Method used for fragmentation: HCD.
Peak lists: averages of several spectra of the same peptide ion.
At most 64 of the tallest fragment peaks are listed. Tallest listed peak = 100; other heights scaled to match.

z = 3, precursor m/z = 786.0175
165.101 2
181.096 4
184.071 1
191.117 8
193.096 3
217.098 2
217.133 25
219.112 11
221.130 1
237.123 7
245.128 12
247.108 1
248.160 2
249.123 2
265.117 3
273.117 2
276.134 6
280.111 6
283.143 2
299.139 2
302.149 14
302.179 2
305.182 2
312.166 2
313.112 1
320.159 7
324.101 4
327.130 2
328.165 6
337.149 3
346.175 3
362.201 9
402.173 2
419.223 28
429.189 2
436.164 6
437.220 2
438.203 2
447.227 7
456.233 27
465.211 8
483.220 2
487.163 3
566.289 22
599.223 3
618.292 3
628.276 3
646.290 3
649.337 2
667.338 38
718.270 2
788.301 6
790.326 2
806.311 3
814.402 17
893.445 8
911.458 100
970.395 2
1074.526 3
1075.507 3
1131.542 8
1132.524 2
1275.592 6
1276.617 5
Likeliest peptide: FATYYC[Carbamidomethyl]FQGSGYPFTFGGGTK (99%)
Modified residues: carbamidomethylation on C6
Matched intensity: 90%
Order not shown by the fragments: F1-A2, F7-Q8, G9-S10, T20-K21
Marked peaks: {"911.46": "y9", "667.34": "y7", "419.22": "y5", "456.23": "y9^2", "217.13": "int(PF-CO)", "566.29": "y6", "814.40": "y8", "302.15": "b3-H2O", "245.13": "int(PF)", "219.11": "b2", "362.20": "y4", "465.21": "b4-H2O", "1131.54": "y11", "191.12": "a2", "893.45": "y9-H2O", "237.12": "int(TY-CO)", "447.23": "y9-H2O^2", "320.16": "b3", "1275.59": "y13", "436.16": "int(C[Carbamidomethyl]FQ)", "276.13": "int(FQ)", "328.17": "int(PFT-H2O)", "788.30": "b6-H2O", "1276.62": "y13 iso1", "324.10": "int(YC[Carbamidomethyl])", "346.18": "int(PFT)", "806.31": "b6", "265.12": "int(TY)", "628.28": "b5-H2O", "646.29": "b5", "487.16": "int(YYC[Carbamidomethyl])", "618.29": "a5", "599.22": "int(YC[Carbamidomethyl]FQ)", "1074.53": "y10", "483.22": "b4", "327.13": "int(YY)", "305.18": "y3", "248.16": "y2", "273.12": "int(QGS)", "299.14": "int(YY-CO)", "249.12": "int(FT)", "247.11": "int(TY-H2O)", "221.13": "int(FT-CO)"}